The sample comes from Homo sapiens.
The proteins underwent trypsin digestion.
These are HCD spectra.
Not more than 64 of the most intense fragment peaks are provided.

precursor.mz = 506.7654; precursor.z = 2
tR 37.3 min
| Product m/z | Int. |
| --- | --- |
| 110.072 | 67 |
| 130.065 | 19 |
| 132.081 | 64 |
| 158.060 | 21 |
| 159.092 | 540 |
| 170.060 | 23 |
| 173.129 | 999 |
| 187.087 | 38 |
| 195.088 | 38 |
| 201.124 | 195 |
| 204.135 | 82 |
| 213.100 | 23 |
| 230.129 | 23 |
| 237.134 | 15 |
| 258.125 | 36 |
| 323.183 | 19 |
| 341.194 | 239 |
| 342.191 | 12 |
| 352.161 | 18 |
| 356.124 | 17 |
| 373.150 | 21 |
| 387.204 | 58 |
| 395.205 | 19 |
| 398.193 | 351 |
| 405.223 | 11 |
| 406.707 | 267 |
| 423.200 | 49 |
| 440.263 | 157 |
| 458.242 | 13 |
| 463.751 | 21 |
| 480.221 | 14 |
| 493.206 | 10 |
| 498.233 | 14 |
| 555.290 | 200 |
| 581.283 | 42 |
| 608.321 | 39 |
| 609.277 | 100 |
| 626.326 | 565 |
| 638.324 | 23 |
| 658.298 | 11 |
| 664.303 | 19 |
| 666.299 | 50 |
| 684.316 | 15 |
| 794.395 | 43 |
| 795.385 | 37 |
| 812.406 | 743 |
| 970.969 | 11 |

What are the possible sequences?
SLWADVHGK
Reliability: 99%

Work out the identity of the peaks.
173.13 (a2); 812.41 (y7); 626.33 (y6); 159.09 (immonium W); 398.19 (y7-17^2+); 406.71 (y7^2+); 341.19 (y3); 555.29 (y5); 201.12 (b2); 440.26 (y4); 204.14 (y2); 110.07 (immonium H); 387.20 (b3); 423.20 (internal-ADVH); 794.40 (y7-18); 608.32 (y6-18); 195.09 (internal-HG); 795.39 (y7-17); 258.13 (internal-WA); 230.13 (internal-WA-28); 373.15 (internal-WAD); 323.18 (y3-18); 352.16 (internal-DVH); 237.13 (internal-VH); 458.24 (b4)

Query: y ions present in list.
y2, y3, y4, y5, y6 and y7.

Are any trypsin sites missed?
Count: 0.